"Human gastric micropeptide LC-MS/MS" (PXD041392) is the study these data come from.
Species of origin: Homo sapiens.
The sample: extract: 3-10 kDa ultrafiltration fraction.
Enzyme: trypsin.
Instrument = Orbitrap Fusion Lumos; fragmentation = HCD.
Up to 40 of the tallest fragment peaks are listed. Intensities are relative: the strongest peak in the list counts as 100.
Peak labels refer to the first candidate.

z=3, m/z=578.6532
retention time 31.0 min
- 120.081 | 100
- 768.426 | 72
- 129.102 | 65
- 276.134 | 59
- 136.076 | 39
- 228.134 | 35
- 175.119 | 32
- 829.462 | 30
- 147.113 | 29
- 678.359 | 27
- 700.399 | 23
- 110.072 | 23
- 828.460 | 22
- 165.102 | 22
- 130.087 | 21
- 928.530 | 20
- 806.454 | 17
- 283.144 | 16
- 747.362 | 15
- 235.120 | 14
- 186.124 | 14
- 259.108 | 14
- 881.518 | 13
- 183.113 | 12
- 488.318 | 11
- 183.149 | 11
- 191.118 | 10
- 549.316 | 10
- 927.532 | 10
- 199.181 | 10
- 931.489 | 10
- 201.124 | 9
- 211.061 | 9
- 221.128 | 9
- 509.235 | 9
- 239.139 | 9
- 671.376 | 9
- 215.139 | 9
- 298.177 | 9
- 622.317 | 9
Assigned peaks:
m/z 175.119: y1
m/z 549.316: y4
m/z 678.359: y5
m/z 806.454: y6
m/z 239.139: b2-17
m/z 120.081: immonium F
Ranking:
1. [+26.0157]-TKELTSELKENFIR (30%)